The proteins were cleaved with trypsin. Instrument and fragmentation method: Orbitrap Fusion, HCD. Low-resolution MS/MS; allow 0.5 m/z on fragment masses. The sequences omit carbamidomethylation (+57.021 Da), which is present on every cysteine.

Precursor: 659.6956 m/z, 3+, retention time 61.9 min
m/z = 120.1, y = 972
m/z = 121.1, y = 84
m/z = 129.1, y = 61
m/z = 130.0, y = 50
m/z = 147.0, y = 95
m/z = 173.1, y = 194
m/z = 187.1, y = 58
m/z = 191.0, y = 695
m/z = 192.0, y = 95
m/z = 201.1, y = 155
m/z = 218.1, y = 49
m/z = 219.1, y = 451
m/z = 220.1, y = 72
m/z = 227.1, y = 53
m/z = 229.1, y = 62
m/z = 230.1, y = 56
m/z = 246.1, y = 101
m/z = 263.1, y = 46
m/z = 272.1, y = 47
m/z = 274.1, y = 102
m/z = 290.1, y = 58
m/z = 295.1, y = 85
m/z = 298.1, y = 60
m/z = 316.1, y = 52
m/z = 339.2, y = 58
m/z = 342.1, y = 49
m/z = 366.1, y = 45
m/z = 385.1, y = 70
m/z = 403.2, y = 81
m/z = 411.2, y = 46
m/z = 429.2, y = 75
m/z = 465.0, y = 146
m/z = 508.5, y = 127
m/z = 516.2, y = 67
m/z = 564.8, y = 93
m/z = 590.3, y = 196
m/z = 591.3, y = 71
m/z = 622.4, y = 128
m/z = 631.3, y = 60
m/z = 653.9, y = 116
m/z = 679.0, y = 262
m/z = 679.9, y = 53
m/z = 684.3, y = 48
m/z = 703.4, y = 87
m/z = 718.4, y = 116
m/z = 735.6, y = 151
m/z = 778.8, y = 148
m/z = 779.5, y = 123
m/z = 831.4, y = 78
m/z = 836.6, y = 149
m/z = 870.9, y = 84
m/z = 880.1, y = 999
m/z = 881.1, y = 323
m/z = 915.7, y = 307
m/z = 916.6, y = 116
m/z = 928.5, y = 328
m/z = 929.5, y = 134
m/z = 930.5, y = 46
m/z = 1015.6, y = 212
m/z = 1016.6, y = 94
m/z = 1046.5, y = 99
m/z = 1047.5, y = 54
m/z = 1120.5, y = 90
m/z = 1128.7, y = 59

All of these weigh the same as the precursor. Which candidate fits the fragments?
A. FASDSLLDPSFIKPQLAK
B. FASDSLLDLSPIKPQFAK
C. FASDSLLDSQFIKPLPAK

B: FASDSLLDLSPIKPQFAK.

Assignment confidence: near certain
Fragment assignments: 120.1 imm F; 129.1 y1-H2O; 147.0 y1; 191.0 a2; 201.1 b2-H2O or y2-NH3; 218.1 y2; 219.1 b2; 403.2 b4-H2O; 465.0 y8++; 508.5 y9++; 516.2 b10-H2O++; 564.8 y10++ or b11-H2O++; 590.3 y5; 591.3 y5 iso1; 622.4 y11++; 653.9 parent-H2O+++; 679.0 y12++; 718.4 y6; 735.6 y13++; 778.8 y14++; 836.6 y15++; 880.1 y16++; 915.7 y17++; 928.5 y8; 929.5 y8 iso1; 1015.6 y9; 1016.6 y9 iso1; 1128.7 y10